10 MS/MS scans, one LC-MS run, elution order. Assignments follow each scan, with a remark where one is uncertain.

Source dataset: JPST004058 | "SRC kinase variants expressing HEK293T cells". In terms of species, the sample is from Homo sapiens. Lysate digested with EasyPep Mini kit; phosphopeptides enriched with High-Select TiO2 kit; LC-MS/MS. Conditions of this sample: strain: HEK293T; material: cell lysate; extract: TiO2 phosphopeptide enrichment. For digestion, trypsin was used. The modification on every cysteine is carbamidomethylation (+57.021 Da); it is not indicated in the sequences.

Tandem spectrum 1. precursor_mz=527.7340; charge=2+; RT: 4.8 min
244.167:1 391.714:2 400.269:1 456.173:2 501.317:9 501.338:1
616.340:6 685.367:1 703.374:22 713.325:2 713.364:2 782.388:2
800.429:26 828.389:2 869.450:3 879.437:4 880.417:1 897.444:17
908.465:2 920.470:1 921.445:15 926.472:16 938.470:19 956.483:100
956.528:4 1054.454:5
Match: S[+79.9663]SPSDTRPK (tentative) or SS[+79.9663]PSDTRPK (tentative)
Same sequence; the site is what is uncertain.
Observed mass: 1053.453 Da
Fragment annotation (best match): 800.429 -> y7, 703.374 -> y6, 501.317 -> y4, 616.340 -> y5, 1054.454 -> p, 869.450 -> y8-H2O, 713.325 -> b7-H3PO4, 391.714 -> y7-H2O++, 456.173 -> b5-H3PO4, 400.269 -> y3, 685.367 -> y6-H2O, 244.167 -> y2

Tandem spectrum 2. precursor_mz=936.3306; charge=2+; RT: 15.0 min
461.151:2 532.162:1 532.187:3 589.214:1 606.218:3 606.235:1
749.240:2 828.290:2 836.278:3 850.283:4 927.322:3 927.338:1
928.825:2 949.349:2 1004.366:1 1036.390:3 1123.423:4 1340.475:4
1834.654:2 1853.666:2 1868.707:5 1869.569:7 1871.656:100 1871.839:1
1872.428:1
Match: SEDEAGCSSVDEESY[+79.9663]K (fairly confident)
Chemical formula: C70H107N18O38PS
Theoretical neutral mass: 1870.6452 Da
Error: +0.8 ppm
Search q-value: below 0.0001
Observed mass: 1870.647 Da
Fragment annotation: 1871.656 -> p, 1123.423 -> y9, 1340.475 -> y11, 850.283 -> y6, 606.218 -> y4, 1036.390 -> y8, 532.187 -> b5, 836.278 -> b8, 927.322 -> p-H2O++, 749.240 -> b7, 828.290 -> y14++, 461.151 -> b4, 949.349 -> y7, 589.214 -> b6, 1004.366 -> b10-H2O

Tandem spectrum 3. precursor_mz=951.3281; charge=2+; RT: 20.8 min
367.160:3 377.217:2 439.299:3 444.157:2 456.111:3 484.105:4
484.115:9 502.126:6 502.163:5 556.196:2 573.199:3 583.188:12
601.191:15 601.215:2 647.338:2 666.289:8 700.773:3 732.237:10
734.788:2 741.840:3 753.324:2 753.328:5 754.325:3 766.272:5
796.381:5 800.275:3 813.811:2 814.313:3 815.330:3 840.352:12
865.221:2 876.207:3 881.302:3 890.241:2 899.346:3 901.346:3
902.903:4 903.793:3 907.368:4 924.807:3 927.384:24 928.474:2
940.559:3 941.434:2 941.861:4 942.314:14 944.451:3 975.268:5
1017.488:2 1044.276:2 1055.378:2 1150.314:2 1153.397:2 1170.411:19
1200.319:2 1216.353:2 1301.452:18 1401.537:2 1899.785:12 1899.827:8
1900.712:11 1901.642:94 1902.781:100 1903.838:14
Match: EY[+79.9663]EVMY[+79.9663]SSSCETTR (confident)
Chemical formula: C71H110N18O35P2S2
Theoretical neutral mass: 1900.6298 Da
Error: +6.2 ppm
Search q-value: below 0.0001
Observed mass: 1900.642 Da
Fragment annotation: 1901.642 -> p, 927.384 -> y8, 1170.411 -> y9, 1301.452 -> y10, 601.191 -> b4, 942.314 -> p-H2O++, 583.188 -> b4-H2O, 840.352 -> y7, 732.237 -> b5, 484.115 -> b3-H2O, 666.289 -> y5, 502.126 -> b3, 975.268 -> b6, 700.773 -> y11++, 573.199 -> a4, 377.217 -> y3, 753.324 -> y6, 1044.276 -> b7-H2O, 1153.397 -> y9-NH3

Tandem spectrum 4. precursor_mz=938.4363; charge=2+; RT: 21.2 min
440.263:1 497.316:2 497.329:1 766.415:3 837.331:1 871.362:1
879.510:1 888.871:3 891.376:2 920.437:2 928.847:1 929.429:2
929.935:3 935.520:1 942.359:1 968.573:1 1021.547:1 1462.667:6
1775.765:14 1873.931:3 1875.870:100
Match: GPASTPTY[+79.9663]SPAPTQPAPR (fairly confident)
Chemical formula: C79H123N22O29P
Theoretical neutral mass: 1874.8564 Da
Error: +0.9 ppm
Observed mass: 1874.858 Da
Fragment annotation: 1875.870 -> p, 1462.667 -> y13, 929.935 -> p-NH3++, 766.415 -> y7, 929.429 -> p-H2O++, 440.263 -> y4, 942.359 -> b9, 1021.547 -> y10, 837.331 -> b8-H2O

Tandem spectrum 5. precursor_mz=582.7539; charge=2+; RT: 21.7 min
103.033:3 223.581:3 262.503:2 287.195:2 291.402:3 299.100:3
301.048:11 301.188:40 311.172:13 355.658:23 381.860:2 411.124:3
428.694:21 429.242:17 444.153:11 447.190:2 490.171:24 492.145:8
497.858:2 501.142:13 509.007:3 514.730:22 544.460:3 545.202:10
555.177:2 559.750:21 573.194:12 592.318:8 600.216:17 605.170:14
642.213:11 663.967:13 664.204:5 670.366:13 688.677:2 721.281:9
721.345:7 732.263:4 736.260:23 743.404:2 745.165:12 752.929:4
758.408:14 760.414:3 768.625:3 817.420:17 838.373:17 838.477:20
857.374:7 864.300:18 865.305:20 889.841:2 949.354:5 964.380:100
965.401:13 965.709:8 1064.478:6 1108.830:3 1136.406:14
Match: SIY[+79.9663]EYQPGK (confident)
Chemical formula: C50H74N11O19P
Theoretical neutral mass: 1163.4900 Da
Error: +2.8 ppm
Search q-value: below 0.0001
Observed mass: 1163.493 Da
Fragment annotation: 964.380 -> y7, 301.188 -> y3, 736.260 -> b5, 429.242 -> y4, 573.194 -> b4, 444.153 -> b3, 545.202 -> a4, 592.318 -> y5, 721.345 -> y6, 664.204 -> Y[+79.9663]EYQ internal, 555.177 -> b4-H2O

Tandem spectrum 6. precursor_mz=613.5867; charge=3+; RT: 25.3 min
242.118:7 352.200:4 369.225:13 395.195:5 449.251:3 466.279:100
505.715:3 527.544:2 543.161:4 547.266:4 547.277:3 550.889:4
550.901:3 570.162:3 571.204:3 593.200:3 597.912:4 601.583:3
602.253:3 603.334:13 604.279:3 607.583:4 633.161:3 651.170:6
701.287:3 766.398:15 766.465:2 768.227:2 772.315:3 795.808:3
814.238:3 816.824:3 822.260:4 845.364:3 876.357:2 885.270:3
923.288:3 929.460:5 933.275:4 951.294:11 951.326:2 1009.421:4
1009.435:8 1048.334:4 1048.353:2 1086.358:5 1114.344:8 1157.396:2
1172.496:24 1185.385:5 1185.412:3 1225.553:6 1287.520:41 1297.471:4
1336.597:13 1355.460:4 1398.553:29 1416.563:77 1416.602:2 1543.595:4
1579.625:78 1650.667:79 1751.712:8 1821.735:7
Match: STAYEDYY[+79.9663]YHPPPR (tentative) or STAYEDY[+79.9663]YYHPPPR (tentative)
Same sequence; the site is what is uncertain.
Observed mass: 1837.738 Da
Fragment annotation (best match): 466.279 -> y4, 1650.667 -> y12, 1579.625 -> y11, 1416.563 -> y10, 1287.520 -> y9, 1398.553 -> y10-H2O, 1172.496 -> y8, 766.398 -> y6, 369.225 -> y3, 603.334 -> y5, 1751.712 -> y13, 1009.435 -> y7, 242.118 -> b3-H2O, 651.170 -> EDYY[+79.9663] internal, 607.583 -> p-H2O+++, 550.889 -> y12+++, 352.200 -> y3-NH3, 1355.460 -> b10-H2O, 571.204 -> YEDY internal, 570.162 -> YY[+79.9663]Y internal, 816.824 -> y12-H2O++, 449.251 -> y4-NH3, 876.357 -> y13++

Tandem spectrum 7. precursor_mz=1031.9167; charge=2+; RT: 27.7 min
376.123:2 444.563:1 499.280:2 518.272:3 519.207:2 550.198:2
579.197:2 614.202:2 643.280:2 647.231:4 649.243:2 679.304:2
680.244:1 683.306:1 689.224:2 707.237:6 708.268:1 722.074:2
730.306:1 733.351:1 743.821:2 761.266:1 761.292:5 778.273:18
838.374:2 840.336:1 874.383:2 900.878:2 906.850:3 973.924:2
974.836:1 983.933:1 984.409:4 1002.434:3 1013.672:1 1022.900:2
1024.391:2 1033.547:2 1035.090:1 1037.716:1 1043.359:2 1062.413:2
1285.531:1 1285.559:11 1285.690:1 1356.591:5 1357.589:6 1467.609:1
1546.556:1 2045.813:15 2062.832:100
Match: MMEDAEAPGEQLY[+79.9663]QQSR (fairly confident)
Chemical formula: C81H128N23O34PS2
Theoretical neutral mass: 2061.8173 Da
Error: +0.7 ppm
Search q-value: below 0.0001
Observed mass: 2061.819 Da
Fragment annotation: 2062.832 -> p, 778.273 -> b7, 1285.559 -> y10, 1357.589 -> y11 iso1, 707.237 -> b6, 761.292 -> y5, 1356.591 -> y11, 1002.434 -> y7, 518.272 -> y4, 874.383 -> y6, 900.878 -> y15++, 1022.900 -> p-H2O++, 643.280 -> y10++, 689.224 -> b6-H2O, 1467.609 -> y12-H2O

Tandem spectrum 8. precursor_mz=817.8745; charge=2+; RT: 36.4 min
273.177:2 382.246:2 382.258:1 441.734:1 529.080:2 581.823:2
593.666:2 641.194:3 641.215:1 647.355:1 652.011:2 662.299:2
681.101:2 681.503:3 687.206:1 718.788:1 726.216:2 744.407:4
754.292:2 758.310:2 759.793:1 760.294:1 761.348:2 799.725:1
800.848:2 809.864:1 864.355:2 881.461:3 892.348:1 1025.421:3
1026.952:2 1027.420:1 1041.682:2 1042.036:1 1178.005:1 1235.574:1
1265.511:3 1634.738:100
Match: NY[+79.9663]DPALHPFEVPR (fairly confident)
Chemical formula: C72H104N19O23P
Theoretical neutral mass: 1633.7290 Da
Error: +3.3 ppm
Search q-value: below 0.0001
Observed mass: 1633.734 Da
Fragment annotation: 1634.738 -> p, 744.407 -> y6, 881.461 -> y7, 641.194 -> b5, 754.292 -> b6, 581.823 -> y10++, 647.355 -> y5

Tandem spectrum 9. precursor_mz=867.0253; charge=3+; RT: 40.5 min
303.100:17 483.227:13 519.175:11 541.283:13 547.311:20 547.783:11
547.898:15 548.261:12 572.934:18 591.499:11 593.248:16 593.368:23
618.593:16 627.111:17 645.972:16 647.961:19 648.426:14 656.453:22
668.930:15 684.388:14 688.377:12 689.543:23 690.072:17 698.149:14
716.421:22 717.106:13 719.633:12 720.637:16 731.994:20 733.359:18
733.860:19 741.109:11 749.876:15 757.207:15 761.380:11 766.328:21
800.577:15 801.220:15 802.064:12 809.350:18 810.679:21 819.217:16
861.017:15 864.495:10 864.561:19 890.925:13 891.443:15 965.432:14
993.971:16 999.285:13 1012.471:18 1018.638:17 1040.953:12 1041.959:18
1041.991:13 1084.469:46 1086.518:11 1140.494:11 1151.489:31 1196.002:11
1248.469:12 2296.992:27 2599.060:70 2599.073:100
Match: [+42.0106]-MEESGY[+79.9663]ESVLCVKPDVHVY[+79.9663]R (fairly confident)
Chemical formula: C106H165N27O41P2S2
Theoretical neutral mass: 2598.0573 Da
Error: -1.2 ppm
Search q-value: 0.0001
Observed mass: 2598.054 Da
Fragment annotation: 2599.073 -> p, 1084.469 -> y17++, 2296.992 -> y18, 766.328 -> y18+++, 733.860 -> y11++ iso1, 733.359 -> y11++, 303.100 -> b2, 819.217 -> b6, 861.017 -> p-H2O+++, 801.220 -> b6-H2O, 965.432 -> y7, 890.925 -> y14++, 1040.953 -> y16++, 519.175 -> b4, 1140.494 -> y18-NH3++

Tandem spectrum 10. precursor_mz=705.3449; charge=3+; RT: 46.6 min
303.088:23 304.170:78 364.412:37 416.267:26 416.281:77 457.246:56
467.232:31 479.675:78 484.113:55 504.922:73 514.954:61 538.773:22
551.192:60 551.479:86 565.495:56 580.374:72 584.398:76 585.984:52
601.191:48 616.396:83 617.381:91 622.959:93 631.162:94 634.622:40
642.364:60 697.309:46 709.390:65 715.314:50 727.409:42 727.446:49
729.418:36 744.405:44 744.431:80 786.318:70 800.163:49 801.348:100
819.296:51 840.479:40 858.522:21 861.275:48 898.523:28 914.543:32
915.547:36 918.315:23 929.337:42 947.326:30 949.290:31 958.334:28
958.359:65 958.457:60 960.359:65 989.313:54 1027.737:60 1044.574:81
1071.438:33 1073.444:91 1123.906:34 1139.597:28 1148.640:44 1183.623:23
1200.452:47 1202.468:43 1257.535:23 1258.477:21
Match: VLDEEEY[+79.9663]IEGLQTVIQR (fairly confident)
Chemical formula: C89H145N22O35P
Theoretical neutral mass: 2112.9980 Da
Error: +7.0 ppm
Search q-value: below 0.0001
Observed mass: 2113.013 Da
Fragment annotation: 744.431 -> y6, 715.314 -> b6, 1200.452 -> b9, 697.309 -> b6-H2O, 727.409 -> y6-NH3, 634.622 -> y15+++, 840.479 -> y7-NH3, 915.547 -> y8 iso1, 1071.438 -> b8, 914.543 -> y8, 958.334 -> b7, 416.267 -> y3